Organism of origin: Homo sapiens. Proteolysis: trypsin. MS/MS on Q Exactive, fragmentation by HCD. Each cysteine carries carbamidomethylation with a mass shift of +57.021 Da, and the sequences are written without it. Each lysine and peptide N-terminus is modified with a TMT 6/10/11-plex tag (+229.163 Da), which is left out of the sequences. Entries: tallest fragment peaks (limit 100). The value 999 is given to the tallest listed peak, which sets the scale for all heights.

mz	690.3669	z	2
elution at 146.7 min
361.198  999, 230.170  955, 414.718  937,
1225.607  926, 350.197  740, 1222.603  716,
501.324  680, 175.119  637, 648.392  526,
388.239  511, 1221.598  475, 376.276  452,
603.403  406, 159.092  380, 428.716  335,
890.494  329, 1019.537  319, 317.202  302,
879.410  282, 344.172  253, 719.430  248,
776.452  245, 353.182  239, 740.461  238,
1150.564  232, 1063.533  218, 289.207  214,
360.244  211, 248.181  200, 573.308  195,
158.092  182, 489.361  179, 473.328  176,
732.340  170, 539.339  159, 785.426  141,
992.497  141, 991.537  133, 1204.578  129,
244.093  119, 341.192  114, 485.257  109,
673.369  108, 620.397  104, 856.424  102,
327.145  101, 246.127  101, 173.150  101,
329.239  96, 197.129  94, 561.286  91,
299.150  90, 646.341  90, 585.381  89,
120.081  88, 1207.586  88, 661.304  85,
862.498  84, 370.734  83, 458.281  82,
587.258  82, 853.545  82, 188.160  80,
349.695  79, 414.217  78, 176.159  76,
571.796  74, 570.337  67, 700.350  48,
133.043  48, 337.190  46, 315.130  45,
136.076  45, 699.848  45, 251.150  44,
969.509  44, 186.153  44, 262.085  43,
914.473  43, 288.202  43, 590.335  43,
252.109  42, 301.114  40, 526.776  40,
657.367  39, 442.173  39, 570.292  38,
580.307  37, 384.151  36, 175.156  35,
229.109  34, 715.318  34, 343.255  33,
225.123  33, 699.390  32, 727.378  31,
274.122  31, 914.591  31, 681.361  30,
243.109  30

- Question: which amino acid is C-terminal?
  Arginine, i.e. R.

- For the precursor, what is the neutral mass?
  1378.719 Da; that is (m/z − 1.00728) times 2.

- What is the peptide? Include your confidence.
  SALFAGNEWR
Confidence: confident, 99%

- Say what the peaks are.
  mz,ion
120.08,Imm-F
158.09,y1-NH3
159.09,Imm-W
175.12,y1
230.17,tag ion
243.11,internal AGN
289.21,a1
301.11,internal GNE
317.20,b1
344.17,y2-NH3
360.24,a2
361.20,y2
388.24,b2
473.33,a3
501.32,b3
587.26,y4-NH3
620.40,a4
648.39,b4
661.30,y5
681.36,p-H2O^2
715.32,y6-NH3
719.43,b5
732.34,y6
776.45,b6
862.50,a7
879.41,y7
890.49,b7
991.54,a8
992.50,y8
1019.54,b8
1063.53,y9

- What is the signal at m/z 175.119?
  At m/z 175.119 the ion is y1, which denotes the last residue (R), charge 1+.